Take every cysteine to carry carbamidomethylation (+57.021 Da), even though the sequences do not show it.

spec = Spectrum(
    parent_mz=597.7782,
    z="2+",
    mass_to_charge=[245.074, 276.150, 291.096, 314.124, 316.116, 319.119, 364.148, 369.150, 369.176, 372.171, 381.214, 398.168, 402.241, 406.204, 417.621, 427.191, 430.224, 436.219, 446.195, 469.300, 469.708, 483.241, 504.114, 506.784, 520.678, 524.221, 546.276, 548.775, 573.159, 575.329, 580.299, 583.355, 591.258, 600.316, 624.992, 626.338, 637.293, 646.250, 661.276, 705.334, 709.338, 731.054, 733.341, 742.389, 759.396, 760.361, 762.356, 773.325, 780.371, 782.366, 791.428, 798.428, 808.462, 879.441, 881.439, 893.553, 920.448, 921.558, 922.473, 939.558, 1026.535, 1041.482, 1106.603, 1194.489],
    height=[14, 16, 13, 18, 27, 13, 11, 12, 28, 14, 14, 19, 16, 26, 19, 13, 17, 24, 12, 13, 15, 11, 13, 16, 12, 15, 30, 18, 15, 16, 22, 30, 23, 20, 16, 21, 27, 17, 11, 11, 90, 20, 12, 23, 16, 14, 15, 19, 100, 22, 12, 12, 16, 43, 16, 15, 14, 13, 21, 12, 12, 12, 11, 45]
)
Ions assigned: y4 (436.219), y6 (709.338), y7 (780.371), y8 (879.441), b2 (245.074), b3 (316.116), y7-H2O (762.356)
Call: EDAVALCSMAK
Confidence: very high
Elemental formula: C48H83N13O18S2 | Backbone bonds with an ion: 5 of 10 | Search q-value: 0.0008

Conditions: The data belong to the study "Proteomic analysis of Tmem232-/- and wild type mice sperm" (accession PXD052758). The sample analysed here came from Mus musculus. Peptides were produced with trypsin as the protease. Mass spectrometer: timsTOF Pro. Fragments with a clear isotope pattern were recalculated as singly charged ions.